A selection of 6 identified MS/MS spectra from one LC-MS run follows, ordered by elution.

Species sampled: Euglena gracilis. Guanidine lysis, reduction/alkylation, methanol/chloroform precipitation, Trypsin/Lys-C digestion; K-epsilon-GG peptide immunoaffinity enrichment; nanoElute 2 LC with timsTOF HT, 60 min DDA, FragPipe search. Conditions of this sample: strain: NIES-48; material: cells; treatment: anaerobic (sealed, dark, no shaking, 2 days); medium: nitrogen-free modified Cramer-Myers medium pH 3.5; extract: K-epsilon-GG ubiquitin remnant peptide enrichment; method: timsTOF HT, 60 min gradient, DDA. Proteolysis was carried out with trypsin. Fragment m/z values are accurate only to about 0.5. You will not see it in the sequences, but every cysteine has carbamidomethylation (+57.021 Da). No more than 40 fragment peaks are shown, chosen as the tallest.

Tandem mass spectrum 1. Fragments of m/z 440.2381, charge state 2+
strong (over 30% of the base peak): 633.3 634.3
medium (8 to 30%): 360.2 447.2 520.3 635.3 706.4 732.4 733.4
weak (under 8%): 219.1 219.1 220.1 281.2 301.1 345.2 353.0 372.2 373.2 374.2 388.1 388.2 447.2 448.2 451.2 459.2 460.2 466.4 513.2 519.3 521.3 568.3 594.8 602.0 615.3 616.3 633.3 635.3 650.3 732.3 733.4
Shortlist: {"FVWSGGVK": "secure"}
Error: -3.9 ppm
Intensity explained: 57%
Annotated peaks: y4 = 360.2, y5 = 447.2, b4 = 520.3, b4 13C = 521.3, y6-H2O = 615.3, y6 = 633.3, y7 = 732.4, b7 = 733.4

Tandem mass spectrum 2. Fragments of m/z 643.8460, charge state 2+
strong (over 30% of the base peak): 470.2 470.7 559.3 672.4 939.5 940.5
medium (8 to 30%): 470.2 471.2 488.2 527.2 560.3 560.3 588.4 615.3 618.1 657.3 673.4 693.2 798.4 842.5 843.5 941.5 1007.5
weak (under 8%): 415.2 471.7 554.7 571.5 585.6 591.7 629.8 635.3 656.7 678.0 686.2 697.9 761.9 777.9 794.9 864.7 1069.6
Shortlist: {"AFEPGLLAQANR": "probable"}
Error: -0.3 ppm
Intensity explained: 62%
Annotated peaks: y9++ = 470.7, y4 = 488.2, y5 = 559.3, y5 13C = 560.3, b6 = 615.3, y6 = 672.4, y6 13C = 673.4, y8 = 842.5, y8 13C = 843.5, y9 = 939.5, y9 13C = 940.5

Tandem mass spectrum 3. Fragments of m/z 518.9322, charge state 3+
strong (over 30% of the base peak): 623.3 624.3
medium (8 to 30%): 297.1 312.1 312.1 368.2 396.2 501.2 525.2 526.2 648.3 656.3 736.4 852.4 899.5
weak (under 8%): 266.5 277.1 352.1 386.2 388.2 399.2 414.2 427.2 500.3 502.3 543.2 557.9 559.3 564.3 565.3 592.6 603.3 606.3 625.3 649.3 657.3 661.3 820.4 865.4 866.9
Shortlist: {"EQGVEIYLPVDHR": "secure"}
Error: -5.8 ppm
Intensity explained: 63%
Annotated peaks: b3-H2O = 297.1, y2 = 312.1, a4 = 386.2, b4-H2O = 396.2, b4 = 414.2, y3 = 427.2, b5-H2O = 525.2, y4 = 526.2, b5 = 543.2, y5-NH3 = 606.3, y5 = 623.3, y5 13C = 624.3, b6 = 656.3, b6 13C = 657.3, y6 = 736.4, y7 = 899.5

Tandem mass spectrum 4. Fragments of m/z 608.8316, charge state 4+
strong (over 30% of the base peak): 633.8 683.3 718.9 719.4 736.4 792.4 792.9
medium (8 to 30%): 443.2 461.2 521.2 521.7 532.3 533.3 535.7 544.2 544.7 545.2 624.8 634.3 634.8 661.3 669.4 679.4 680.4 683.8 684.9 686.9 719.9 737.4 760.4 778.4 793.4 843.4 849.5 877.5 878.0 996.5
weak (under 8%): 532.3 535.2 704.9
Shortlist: {"EAEIKHARLAM(ox)VAFLGFATAAAK": "probable"}
Error: -3.0 ppm
Intensity explained: 53%
Annotated peaks: b4 = 443.2, y5 = 461.2, y6 = 532.3, b11-H2O++ = 624.8, b11++ = 633.8, y7-H2O = 661.3, y7 = 679.4, b12++ = 683.3, b13++ = 718.9, y8 = 736.4, y8 13C = 737.4, b14++ = 792.4, y9 = 849.5, b16++ = 878.0, y10 = 996.5

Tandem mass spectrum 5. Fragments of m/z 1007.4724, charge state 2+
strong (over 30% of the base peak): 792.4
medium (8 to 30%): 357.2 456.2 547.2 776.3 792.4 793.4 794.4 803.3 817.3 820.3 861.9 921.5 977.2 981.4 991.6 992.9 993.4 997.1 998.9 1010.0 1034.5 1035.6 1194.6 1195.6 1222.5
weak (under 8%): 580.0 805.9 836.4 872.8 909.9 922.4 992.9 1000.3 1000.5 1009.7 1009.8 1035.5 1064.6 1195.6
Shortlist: {"YEINNWCLEPSSFQVK": "probable"}
Error: +0.0 ppm
Intensity explained: 42%
Annotated peaks: y3-NH3 = 357.2, y7 = 792.4, b6-NH3 = 803.3, b6 = 820.3, y14++ = 861.9, y8 = 921.5, y8 13C = 922.4, y9 = 1034.5, y9 13C = 1035.5, y10 = 1194.6, y10 13C = 1195.6, b9 = 1222.5

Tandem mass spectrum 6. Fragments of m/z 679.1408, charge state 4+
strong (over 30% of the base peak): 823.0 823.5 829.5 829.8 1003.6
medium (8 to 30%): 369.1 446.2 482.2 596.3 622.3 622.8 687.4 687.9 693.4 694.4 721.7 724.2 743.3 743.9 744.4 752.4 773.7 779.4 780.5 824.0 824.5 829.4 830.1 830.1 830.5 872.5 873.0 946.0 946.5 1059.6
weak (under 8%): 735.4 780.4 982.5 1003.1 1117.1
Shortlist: {"NLPGVDINFVSALNLLRLAPGGHIGR": "probable"}
Error: +5.6 ppm
Intensity explained: 45%
Annotated peaks: y4 = 482.2, y6 or b6 = 596.3, y13++ = 687.9, y7 = 693.4, y7 13C = 694.4, y14++ = 743.9, y15++ = 779.4, y16++ = 823.0, y24+++ = 829.5, y17++ = 872.5, y18++ = 946.5, y19++ = 1003.6, y20++ or b20++ = 1059.6